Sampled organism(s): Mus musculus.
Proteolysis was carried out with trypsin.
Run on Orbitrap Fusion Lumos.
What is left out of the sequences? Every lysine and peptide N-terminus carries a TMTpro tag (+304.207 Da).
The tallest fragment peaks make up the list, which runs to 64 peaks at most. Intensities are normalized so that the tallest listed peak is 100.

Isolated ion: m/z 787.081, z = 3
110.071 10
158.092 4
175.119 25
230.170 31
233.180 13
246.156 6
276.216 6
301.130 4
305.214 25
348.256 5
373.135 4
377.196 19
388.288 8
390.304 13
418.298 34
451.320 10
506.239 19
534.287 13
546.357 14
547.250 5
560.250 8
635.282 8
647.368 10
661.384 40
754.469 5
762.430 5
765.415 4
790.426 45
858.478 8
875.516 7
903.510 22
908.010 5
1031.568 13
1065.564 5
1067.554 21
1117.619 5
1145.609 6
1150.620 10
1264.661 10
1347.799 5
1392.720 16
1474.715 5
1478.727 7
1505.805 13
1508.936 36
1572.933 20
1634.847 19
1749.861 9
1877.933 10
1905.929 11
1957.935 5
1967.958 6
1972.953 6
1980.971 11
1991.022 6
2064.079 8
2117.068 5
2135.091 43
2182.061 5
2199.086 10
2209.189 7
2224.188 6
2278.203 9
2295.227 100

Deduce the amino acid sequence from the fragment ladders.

The precursor sits at m/z 787.081 with charge 3+, so the neutral mass is 2358.221 Da.

Starting from water plus a proton (19.018), the y series reads from the C-terminus:
y1 175.119: +156.101 = R
y2 246.156: +71.037 = A
y3 377.196: +131.040 = M
y4 506.239: +129.043 = E
y5 635.282: +129.043 = E
Going from the last y ion to the whole peptide (MH+): 1723.95 = an open gap

For the b series, read from the N-terminus and start from a proton (1.007):
b1 418.298: +417.291 = L/I with the terminal +304.21
b2 546.357: +128.059 = Q
b3 661.384: +115.027 = D
b4 790.426: +129.042 = E
b5 903.510: +113.084 = L/I
b6 1031.568: +128.058 = Q
b7 1145.609: +114.041 = N

Joining the ladders at b 1145.609 and y 635.282: 579.34 = a gap that may be K(+304.21) + M(+15.99) (this step gives no order)

So far the sequence reads LQDELQN[579.34 Da]EEMAR, with masses in place of the unread parts. I and L are not distinguished.

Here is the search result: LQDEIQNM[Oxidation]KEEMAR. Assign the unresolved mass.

579.34 Da is M[Oxidation]K[TMTpro], whose residues add up to 579.338.
Peptide mass: 2358.217 Da (calculated).

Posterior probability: 0.99
Assignments:
y1-NH3+: 158.092
y1+: 175.119
y2+: 246.156
whole tag: 305.214
int QDE: 373.135
y3+: 377.196
a1+: 390.304
b1+: 418.298
y4+: 506.239
b2+: 546.357
y5+: 635.282
b3+: 661.384
a4+: 762.430
b4+: 790.426
a5+: 875.516
b5+: 903.510
b6+: 1031.568
a7+: 1117.619
b7+: 1145.609
y7-CH4SO+: 1150.620
y8-CH4SO+: 1264.661
y9-CH4SO+: 1392.720
y10-CH4SO+: 1505.805
y11-CH4SO+: 1634.847
y13-CH4SO+: 1877.933